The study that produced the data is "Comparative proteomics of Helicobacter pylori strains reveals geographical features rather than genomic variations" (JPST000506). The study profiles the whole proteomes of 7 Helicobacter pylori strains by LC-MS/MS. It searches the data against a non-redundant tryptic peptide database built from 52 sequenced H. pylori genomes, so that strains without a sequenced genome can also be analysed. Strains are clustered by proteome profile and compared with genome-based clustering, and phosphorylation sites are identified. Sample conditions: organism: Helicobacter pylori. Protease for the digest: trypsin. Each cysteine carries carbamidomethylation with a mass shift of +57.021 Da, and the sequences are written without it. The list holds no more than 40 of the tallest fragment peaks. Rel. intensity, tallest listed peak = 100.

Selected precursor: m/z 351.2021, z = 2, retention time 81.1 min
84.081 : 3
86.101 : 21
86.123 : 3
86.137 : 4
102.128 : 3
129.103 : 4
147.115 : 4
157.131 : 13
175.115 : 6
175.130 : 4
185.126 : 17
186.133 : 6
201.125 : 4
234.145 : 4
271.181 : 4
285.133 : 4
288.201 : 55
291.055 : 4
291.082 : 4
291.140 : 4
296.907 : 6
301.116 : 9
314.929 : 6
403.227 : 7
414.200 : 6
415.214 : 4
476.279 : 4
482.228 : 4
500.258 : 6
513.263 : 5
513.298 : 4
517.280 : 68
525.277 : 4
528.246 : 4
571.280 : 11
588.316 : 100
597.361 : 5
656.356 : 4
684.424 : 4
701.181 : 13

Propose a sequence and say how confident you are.
GGEGLLR
Reliability: secure

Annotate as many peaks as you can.
175.115 is y_1, 271.181 is y_2-NH3, 288.201 is y_2, 301.116 is b_4, 414.200 is b_5

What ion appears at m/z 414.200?
That peak, m/z 414.200, is b_5: the first 5 residues (GGEGL), charge 1+.

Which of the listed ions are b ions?
b4 and b5.